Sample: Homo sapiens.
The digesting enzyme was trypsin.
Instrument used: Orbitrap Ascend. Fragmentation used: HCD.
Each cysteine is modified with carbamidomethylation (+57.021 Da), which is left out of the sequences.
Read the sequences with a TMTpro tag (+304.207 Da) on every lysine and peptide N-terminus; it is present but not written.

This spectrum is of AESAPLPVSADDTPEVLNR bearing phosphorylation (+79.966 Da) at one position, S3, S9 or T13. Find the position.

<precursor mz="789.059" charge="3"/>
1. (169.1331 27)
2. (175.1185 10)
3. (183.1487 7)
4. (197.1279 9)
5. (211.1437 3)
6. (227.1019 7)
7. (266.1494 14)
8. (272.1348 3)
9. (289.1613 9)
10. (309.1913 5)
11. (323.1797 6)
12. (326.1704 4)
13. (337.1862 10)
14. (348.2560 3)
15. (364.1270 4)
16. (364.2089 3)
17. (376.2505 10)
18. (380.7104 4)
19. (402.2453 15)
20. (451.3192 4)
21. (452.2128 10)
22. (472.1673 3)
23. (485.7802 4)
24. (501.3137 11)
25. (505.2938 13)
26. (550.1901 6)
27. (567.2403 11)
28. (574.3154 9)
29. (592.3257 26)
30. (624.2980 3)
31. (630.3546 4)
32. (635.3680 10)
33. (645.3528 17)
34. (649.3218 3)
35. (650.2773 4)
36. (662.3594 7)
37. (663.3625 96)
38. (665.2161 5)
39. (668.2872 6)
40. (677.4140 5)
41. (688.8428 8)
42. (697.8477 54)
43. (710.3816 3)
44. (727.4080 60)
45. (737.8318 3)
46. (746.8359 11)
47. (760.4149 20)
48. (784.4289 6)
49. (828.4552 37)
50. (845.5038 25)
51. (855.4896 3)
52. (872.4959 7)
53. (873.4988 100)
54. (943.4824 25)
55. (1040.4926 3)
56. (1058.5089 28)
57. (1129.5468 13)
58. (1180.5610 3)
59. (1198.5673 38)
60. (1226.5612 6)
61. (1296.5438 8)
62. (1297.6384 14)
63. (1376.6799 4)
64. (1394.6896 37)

y7 at 828.4552, y8 at 943.4824 and y9 at 1058.5089 can be explained by S9 but not by T13. S9 fits b3 at 592.3257, b4 at 663.3625 and b6 at 873.4988; the alternative, S3, fails to. Position of the modification: S9. Written out: AESAPLPVS[Phospho]ADDTPEVLNR.

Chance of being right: 0.99
What each peak is:
mz,ion
873.50,b6
663.36,b4
727.41,y6
697.85,y13-H3PO4^2
1198.57,y11-H3PO4
1394.69,y13-H3PO4
828.46,y7
1058.51,y9
169.13,int(PV-CO)
592.33,b3
943.48,y8
845.50,a6
760.41,b5
645.35,b4-H2O
402.25,y3
1297.64,y12-H3PO4
505.29,b2
1129.55,y10
501.31,y4
746.84,y13^2
376.25,b1
635.37,a4
175.12,y1
574.32,b3-H2O
289.16,y2
197.13,int(PV)
1296.54,y11
183.15,int(PL-CO)
227.10,int(PE)
550.19,int(PVS[Phospho]AD)
665.22,int(PVS[Phospho]ADD)
326.17,int(PEV)
364.13,int(PVS[Phospho])
630.35,y5
211.14,int(PL)
272.13,y2-NH3
1040.49,y9-H2O
364.21,y6^2
710.38,y6-NH3
649.32,y12-H3PO4^2
348.26,a1
737.83,y13-H2O^2
855.49,b6-H2O